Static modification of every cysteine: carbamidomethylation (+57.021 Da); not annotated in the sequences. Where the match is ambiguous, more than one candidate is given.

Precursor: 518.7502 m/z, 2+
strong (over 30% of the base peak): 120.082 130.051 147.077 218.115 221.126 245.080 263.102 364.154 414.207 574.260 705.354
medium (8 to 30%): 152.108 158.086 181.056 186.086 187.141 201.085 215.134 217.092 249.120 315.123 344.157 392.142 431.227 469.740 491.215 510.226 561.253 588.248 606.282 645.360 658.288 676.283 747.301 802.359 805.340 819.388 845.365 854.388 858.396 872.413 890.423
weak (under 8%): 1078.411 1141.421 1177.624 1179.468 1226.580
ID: LTFDEVNAQ (confidence 95%)
Formula: C45H69N11O17
Mass error: -1.4 ppm
Matched intensity: 44%
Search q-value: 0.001
Precursor neutral mass: 1035.486 Da
Cleavage: one end was not made by the enzyme
Residues the ladder does not order: L1-E5
Peak annotations: 120.082 is immonium F; 130.051 is y1-NH3; 147.077 is y1; 187.141 is a2; 201.085 is y2-NH3; 218.115 is y2; 364.154 is internal TFD; 431.227 is y4; 491.215 is internal FDEV; 606.282 is b5; 705.354 is b6; 802.359 is b7-NH3; 805.340 is y7-NH3; 819.388 is b7; 872.413 is b8-H2O; 890.423 is b8

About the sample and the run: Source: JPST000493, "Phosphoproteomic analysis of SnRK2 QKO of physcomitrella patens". Experimental condition: organism: Physcomitrella patens. Protease: trypsin. Which instrument? TripleTOF 5600.